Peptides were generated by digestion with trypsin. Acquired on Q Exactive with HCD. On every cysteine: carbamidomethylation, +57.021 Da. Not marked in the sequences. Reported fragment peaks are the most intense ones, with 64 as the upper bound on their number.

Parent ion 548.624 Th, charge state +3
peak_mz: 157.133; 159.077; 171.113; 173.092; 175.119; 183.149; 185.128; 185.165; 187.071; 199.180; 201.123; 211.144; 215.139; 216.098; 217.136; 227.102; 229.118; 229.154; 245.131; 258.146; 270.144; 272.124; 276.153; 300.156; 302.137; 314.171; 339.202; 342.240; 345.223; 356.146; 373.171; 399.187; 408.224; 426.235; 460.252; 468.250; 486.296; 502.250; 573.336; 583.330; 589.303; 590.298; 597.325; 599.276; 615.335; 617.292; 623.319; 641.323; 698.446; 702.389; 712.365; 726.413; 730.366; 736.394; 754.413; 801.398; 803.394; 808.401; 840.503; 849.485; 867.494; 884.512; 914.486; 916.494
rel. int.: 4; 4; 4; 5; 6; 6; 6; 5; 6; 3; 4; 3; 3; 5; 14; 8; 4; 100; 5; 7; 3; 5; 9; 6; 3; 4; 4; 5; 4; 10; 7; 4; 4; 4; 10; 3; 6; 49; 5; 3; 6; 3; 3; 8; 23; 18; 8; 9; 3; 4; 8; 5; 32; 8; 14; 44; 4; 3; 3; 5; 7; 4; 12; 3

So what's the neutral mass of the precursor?
1642.850 Da, the result of (m/z minus 1.00728) times 3.

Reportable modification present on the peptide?
Modifications to report: none.

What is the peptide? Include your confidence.
MLTAEALIADLPEEK
Match confidence: secure

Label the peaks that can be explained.
AL-CO internal (157.133), AD-CO internal (159.077), TA internal (173.092), LP-CO internal (183.149), AL internal (185.128), AD internal (187.071), DL-CO internal (201.123), LP internal (211.144), LT internal (215.139), a2 (217.136), PE internal (227.102), DL internal (229.118), b2 (245.131), y2-H2O (258.146), AEA internal (272.124), y2 (276.153), IAD internal (300.156), EAL internal (314.171), PEE internal (356.146), TAEA internal (373.171), y4 (502.250), a6 (589.303), y5-H2O (597.325), b6-H2O (599.276), y5 (615.335), b6 (617.292), y12-NH3^2 (641.323), b7-H2O (712.365), b7 (730.366), y7 (801.398), b9 (914.486)

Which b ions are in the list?
b2, b6, b7 and b9.

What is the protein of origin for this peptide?
Chaperonin GroEL (groEL, O67943), residues 518 to 532.

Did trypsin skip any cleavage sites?
None.